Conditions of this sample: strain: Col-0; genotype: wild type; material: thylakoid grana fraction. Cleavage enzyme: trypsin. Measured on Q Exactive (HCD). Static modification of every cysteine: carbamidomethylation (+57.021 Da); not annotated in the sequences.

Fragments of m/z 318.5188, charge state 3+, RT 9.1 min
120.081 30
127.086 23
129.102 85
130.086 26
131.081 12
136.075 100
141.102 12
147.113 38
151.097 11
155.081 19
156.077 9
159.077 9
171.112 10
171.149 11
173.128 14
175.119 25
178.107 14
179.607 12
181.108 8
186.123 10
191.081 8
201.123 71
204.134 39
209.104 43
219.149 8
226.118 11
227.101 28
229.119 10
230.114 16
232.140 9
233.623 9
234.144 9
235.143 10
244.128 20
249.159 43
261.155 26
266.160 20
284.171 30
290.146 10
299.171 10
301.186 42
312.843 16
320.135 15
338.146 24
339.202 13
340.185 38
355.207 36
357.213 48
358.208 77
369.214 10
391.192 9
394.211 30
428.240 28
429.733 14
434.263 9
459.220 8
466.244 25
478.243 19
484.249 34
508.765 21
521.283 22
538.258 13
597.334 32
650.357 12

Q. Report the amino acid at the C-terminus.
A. It is lysine (K).

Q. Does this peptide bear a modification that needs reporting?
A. No modification to report.

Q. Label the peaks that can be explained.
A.
ion	m/z
y1-H2O	129.102
b3	357.213
y1	147.113
b3-NH3	340.185
y3	355.207
y4	484.249
y5	597.334
y2	284.171
b2-NH3	227.101
y1-NH3	130.086
y4-H2O	466.244
int. EAH	338.146
b2	244.128
y2-H2O	266.160
p-NH3 3+	312.843
int. EAH-H2O	320.135
y3 2+	178.107
b3-H2O	339.202
b2-H2O	226.118
y5 2+	299.171
y4-H2O 2+	233.623

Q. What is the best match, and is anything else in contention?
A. KDILEAHK
Reliability: confident, 99%
Not ruled out: n/a

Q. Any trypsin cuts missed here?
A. 1 (after K1).

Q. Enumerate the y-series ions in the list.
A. y1, y2, y3, y4 and y5.

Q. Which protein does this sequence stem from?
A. Photosystem I P700 chlorophyll a apoprotein A1 (psaA, P56766), residues 320 to 327; the same sequence is also encoded elsewhere (other genes: 1).